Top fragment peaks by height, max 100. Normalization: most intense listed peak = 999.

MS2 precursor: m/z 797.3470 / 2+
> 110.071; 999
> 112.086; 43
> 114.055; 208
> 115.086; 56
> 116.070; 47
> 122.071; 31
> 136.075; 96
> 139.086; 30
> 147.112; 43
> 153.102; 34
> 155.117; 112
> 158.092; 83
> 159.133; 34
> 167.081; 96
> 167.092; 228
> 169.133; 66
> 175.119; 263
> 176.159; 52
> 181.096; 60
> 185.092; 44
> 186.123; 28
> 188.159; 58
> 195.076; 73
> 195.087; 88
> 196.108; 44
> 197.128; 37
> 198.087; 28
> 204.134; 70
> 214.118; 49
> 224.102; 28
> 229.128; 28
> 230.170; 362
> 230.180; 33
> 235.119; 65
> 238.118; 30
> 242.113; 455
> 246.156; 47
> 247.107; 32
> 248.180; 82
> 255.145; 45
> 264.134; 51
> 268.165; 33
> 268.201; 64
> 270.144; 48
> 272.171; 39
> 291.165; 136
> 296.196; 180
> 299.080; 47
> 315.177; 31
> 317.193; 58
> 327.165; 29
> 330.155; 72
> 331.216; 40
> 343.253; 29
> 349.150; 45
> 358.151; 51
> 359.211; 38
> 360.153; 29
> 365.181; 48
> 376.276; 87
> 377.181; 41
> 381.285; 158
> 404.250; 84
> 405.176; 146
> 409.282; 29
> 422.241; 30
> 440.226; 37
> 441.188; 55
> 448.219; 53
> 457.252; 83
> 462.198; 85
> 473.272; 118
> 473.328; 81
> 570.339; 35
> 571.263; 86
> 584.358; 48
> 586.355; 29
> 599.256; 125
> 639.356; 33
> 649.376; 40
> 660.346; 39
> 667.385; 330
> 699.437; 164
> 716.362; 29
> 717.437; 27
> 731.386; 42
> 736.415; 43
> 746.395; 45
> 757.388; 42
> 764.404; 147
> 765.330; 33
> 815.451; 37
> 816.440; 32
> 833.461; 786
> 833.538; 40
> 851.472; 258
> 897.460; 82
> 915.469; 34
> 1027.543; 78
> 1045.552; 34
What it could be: {"[Acetyl]-AQYGHPS[Phospho]PLGM[Oxidation]AAR": "99%"}
Modifications: acetylation on the N-terminus, phosphorylation on S7 and oxidation on M11 | Formula: C65H101N20O23PS | Matched intensity: 39% | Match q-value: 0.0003
Peak identities:
ion	m/z
imm(H)	110.071
imm(R-NH3)	112.086
b1	114.055
imm(Y)	136.075
y1-NH3	158.092
y1	175.119
a2	214.118
b2-H2O	224.102
y2-NH3	229.128
b2	242.113
y2	246.156
int. PLG	268.165
y3	317.193
int. QYG	349.150
int. YGH	358.151
a3	377.181
b3	405.176
y5-CH4SO	457.252
b4	462.198
a5	571.263
b5	599.256
y7-CH4SO	667.385
y7	731.386
b7-H3PO4	765.330
y9-H3PO4	897.460

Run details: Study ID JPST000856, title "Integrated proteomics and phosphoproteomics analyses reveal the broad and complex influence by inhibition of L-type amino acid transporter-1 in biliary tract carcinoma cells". The sample was prepared from Homo sapiens. Conditions of this sample: strain: KKU-100; material: biliary tract cancer cells; extract: IMAC phosphopeptide enrichment. The digestion used trypsin. Mass spectrometer used: Q Exactive.